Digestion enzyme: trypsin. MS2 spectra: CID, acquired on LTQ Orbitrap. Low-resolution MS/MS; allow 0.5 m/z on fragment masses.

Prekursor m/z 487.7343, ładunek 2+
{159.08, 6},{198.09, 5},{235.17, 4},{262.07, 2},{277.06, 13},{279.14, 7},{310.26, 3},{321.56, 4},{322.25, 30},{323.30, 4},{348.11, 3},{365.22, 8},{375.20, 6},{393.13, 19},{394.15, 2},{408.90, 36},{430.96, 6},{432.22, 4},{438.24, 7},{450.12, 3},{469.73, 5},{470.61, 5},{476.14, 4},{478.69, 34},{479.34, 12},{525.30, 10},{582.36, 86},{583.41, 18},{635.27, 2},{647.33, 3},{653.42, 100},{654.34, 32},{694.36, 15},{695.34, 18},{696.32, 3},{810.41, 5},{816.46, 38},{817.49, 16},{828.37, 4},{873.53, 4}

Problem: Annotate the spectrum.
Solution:
159.08,b2
310.26,y2
322.25,b3
365.22,a4
375.20,b4-H2O
393.13,b4
394.15,b4 13C
408.90,y8^2
432.22,b5-H2O
438.24,y4
450.12,b5
478.69,precursor-H2O^2
525.30,y5
582.36,y6
583.41,y6 13C
635.27,y7-H2O
647.33,b8-H2O
653.42,y7
654.34,y7 13C
810.41,b9-H2O
816.46,y8
817.49,y8 13C
828.37,b9
873.53,y9

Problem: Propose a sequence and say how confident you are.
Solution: TGYAGSGAYK
Certainty: 99%

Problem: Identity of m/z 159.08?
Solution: m/z 159.08 corresponds to b2, i.e. the first 2 residues (TG), charge 1+.

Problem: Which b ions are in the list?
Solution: b2, b3, b4, b5 and b9.